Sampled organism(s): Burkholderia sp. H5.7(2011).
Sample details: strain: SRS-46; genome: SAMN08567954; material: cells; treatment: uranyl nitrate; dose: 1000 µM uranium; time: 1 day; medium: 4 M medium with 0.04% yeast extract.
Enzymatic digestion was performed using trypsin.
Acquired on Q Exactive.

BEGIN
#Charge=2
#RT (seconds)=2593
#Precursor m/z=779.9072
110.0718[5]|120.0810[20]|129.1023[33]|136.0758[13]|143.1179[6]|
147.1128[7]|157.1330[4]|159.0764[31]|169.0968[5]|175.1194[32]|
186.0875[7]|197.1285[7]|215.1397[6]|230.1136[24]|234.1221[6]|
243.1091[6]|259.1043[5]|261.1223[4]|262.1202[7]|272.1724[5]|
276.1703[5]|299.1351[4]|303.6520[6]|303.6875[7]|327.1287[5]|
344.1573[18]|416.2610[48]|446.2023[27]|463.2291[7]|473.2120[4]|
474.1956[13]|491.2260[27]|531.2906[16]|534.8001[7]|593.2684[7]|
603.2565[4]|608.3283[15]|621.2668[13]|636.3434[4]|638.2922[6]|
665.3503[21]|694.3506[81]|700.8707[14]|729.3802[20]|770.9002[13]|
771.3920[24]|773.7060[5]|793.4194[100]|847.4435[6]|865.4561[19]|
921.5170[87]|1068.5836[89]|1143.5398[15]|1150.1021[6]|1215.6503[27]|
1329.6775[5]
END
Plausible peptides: {"TGANFFKVYDQLR": 0.99}
Elemental formula: C72H107N19O20
Backbone bonds with an ion: 11 of 12
Neutral mass: 1557.800 Da
Explained peaks:
mz,ion
793.4194,y6+
1068.5836,y8+
921.5170,y7+
694.3506,y5+
416.2610,y3+
175.1194,y1+
159.0764,b2+
1215.6503,y9+
491.2260,b5+
771.3920,precursor-NH3++
230.1136,b3+
665.3503,y10++
729.3802,y12++
120.0810,imm(F)
865.4561,b8+
344.1573,b4+
531.2906,y4+
608.3283,y9++
1143.5398,b10+
700.8707,y11++
136.0758,imm(Y)
621.2668,b6-NH3+
474.1956,b5-NH3+
770.9002,precursor-H2O++
534.8001,y8++
262.1202,internal-NF
186.0875,internal-AN
463.2291,a5+
234.1221,internal-NF-CO
847.4435,b8-H2O+
243.1091,internal-GAN
638.2922,b6+
327.1287,b4-NH3+
276.1703,internal-FK
473.2120,b5-H2O+